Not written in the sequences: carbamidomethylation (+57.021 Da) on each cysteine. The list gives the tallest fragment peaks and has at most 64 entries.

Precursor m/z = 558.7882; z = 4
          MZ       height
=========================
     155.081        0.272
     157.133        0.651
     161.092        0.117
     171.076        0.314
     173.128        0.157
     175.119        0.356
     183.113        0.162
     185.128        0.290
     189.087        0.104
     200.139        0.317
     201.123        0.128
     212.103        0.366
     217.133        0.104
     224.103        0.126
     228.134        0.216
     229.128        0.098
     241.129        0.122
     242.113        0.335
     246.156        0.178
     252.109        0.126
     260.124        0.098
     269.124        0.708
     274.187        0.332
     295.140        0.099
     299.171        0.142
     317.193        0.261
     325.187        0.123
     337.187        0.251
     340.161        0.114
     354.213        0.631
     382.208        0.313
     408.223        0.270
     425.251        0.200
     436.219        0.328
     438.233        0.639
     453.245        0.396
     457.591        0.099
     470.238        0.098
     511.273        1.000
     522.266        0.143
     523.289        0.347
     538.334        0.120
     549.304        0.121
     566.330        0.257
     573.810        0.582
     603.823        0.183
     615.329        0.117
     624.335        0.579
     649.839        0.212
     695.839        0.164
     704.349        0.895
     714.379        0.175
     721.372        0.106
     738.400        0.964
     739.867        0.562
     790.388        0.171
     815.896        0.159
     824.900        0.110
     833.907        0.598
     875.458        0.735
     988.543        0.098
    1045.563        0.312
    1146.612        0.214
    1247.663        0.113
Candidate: GPNIAISTACTTGLHNIGHAAR, confident, 99%
Modifications: only the fixed ones | Calculated mass: 2231.1229 Da | Intensity explained: 87% | Cleavages seen: 18 of 21 | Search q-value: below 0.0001 | Protein match: 3-oxoacyl-[acyl-carrier-protein] synthase 2 (fabF, B6EJ01) | Protein positions: 155-176 | Order not shown by the fragments: G1-P2, N16-I17, G18-H19
Peak assignments:
155.081	b2
157.133	IA-CO internal
161.092	ST-CO internal
171.076	ST-H2O internal
173.128	IS-CO internal
175.119	y1
183.113	IS-H2O internal
185.128	IA internal
189.087	ST internal
200.139	NI-CO internal
201.123	IS internal
212.103	PN internal
228.134	NI internal
229.128	y2-NH3
241.129	a3
242.113	STA-H2O internal
246.156	y2
252.109	HN internal
260.124	STA internal
269.124	b3
299.171	NIA internal
317.193	y3
325.187	PNI internal
354.213	a4
382.208	b4
425.251	a5
436.219	b5-NH3
438.233	y8 2+
453.245	b5
511.273	y5
523.289	y10 2+
538.334	a6
549.304	b6-NH3
566.330	b6
573.810	y11 2+
615.329	y12-H2O 2+
624.335	y12 2+
695.839	y13-NH3 2+
704.349	y13 2+
721.372	y7-NH3
738.400	y7
739.867	y14 2+
790.388	y15 2+
824.900	y16-H2O 2+
833.907	y16 2+
875.458	y8
988.543	y9
1045.563	y10
1146.612	y11
1247.663	y12

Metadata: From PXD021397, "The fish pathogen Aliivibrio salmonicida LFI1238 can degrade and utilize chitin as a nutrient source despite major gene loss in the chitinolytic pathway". Derived from Aliivibrio salmonicida LFI1238. Cultures in minimal medium with 1% beta-chitin harvested at mid-exponential phase; supernatant, pellet and chitin-bound fractions; BugBuster lysis, TCA precipitation, short SDS-gel cleanup, in-gel trypsin digestion, C18 ZipTip; label-free LC-MS/MS on Q Exactive. The sample: strain: LFI1238; medium: minimal medium with 1% beta-chitin as sole carbon source; time: mid-exponential phase. Peptides were generated by digestion with trypsin. Fragmentation by HCD; spectra measured on Q Exactive.